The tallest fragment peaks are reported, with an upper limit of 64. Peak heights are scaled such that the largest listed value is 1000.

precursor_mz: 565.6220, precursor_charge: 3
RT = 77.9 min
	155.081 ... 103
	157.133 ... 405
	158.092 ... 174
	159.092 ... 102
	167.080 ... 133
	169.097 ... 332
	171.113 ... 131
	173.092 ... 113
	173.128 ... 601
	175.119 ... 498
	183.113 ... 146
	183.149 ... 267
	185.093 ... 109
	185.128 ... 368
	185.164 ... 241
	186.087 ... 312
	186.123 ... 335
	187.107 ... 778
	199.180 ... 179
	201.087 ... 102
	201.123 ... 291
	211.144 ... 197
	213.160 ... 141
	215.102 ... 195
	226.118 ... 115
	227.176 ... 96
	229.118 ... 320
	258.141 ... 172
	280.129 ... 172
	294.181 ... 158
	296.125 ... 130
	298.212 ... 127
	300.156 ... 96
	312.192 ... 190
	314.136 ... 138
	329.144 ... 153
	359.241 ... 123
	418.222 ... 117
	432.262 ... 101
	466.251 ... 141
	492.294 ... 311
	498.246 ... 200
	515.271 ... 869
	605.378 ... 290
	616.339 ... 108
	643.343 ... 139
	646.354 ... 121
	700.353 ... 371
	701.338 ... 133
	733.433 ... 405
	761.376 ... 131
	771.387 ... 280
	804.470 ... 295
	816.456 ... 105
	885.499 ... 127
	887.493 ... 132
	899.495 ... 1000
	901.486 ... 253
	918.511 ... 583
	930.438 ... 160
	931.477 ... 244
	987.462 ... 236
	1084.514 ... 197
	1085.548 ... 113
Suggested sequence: LDAPLTPSEAGQPGWR, 0.99
Molecular formula: C75H115N21O24
Theoretical neutral mass: 1693.8424 Da
Intensity explained: 29%
Bond coverage: 9 of 15
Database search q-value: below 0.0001
Protein match: Enzyme (Rmet_4770, Q1LDZ4)
Organism: Cupriavidus metallidurans
Precursor neutral mass: 1693.844 Da
Stretches of unproven order: L1-D2, P4-T6, S8-E9, G11-Q12, G14-W15
Peak assignments: y1-NH3 158.09; imm. W 159.09; y1 175.12; a2 201.12; b2 229.12; y4++ 258.14; int PLT-H2O 294.18; int PSE-H2O 296.13; b3 300.16; int PLT 312.19; int PSE 314.14; y3 418.22; y4-NH3 498.25; y4 515.27; y6 700.35; y7 771.39; y9 987.46; y10 1084.51

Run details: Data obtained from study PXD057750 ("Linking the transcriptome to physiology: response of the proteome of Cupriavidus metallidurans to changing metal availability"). Sample origin: Cupriavidus metallidurans CH34. The sample: medium: Tris-buffered mineral salt medium with sodium gluconate. The protease here was trypsin. Spectra were recorded on Orbitrap Exploris 480 using HCD fragmentation.